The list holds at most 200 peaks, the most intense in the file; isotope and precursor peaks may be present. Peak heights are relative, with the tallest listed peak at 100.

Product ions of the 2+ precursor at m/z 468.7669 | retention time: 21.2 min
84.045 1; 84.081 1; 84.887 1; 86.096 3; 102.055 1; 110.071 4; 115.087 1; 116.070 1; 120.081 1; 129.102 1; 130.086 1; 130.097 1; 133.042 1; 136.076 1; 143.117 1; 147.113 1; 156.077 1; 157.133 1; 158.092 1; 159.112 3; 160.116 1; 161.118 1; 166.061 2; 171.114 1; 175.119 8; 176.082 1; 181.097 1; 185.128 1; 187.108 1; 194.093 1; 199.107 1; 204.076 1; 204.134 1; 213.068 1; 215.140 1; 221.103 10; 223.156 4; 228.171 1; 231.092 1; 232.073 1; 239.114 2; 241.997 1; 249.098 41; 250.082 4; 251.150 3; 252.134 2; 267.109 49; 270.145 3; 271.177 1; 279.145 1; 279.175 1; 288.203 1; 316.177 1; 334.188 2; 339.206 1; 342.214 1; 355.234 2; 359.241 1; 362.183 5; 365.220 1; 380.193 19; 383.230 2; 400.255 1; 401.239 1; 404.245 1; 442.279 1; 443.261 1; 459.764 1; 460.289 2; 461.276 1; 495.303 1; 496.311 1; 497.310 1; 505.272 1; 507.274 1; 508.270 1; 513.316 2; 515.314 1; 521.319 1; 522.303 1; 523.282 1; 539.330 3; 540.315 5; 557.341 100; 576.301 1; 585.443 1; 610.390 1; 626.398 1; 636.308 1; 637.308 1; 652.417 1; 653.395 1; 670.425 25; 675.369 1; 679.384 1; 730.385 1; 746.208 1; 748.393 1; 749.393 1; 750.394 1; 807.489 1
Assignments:
mz,ion
557.341,y5
267.109,b2
249.098,b2-18
670.425,y6
380.193,b3
175.119,y1
540.315,y5-17
362.183,b3-18
110.071,imm H
223.156,HI-28 internal
539.330,y5-18
86.096,imm L/I
270.145,PTA internal
251.150,HI internal
460.289,y4
239.114,a2
383.230,IPTA internal
252.134,PTA-18 internal
271.177,y2-17
359.241,y3
404.245,y7(2+)
158.092,y1-17
279.175,y5(2+)
653.395,y6-17
342.214,y3-17
199.107,PT internal
652.417,y6-18
459.764,p-18(2+)
181.097,PT-18 internal
443.261,y4-17
185.128,AL internal
288.203,y2
157.133,AL-28 internal
442.279,y4-18
84.045,imm E-18
171.114,PT-28 internal
102.055,a1
807.489,y7
Sequence: EHIPTALR
Confidence in the match: high, 99%
Other candidates: none close
Theoretical neutral mass: 935.5189 Da
Precursor error: +0.4 ppm
Backbone bonds with an ion: 7 of 7
Taxon: Toxoplasma gondii

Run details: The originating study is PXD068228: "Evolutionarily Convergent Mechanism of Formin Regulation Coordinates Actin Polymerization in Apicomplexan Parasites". Species sampled: Toxoplasma gondii ME49. Sample details: strain: ME49; extract: in-gel tryptic digest. Peptides were generated by digestion with trypsin. The experiment used Orbitrap Eclipse as its mass spectrometer.